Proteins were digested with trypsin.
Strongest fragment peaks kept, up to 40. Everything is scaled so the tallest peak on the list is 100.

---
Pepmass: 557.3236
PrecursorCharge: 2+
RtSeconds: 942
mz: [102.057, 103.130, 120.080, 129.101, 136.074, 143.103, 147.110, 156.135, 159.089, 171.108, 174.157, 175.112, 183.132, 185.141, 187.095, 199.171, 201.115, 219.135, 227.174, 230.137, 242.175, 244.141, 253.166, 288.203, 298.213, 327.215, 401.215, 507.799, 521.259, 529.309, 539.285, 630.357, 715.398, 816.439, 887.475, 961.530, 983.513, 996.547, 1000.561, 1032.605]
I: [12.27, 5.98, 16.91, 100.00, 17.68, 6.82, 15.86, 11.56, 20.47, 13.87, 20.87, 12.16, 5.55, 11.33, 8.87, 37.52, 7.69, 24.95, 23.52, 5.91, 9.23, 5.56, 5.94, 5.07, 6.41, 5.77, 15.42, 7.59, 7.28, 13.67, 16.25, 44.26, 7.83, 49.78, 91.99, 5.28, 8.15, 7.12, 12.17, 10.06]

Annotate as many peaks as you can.
mz,ion
102.057,imm. E
159.089,imm. W
227.174,b2
298.213,b3
401.215,y3
529.309,y4
630.357,y5
816.439,y6
887.475,y7
1000.561,y8

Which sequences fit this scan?
LLAWTKPER
Confidence: very high

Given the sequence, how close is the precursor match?
From the calculated m/z, 557.3244, an error of -1.4 ppm follows.

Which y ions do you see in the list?
y3, y4, y5, y6, y7 and y8.

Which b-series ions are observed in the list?
b2 and b3.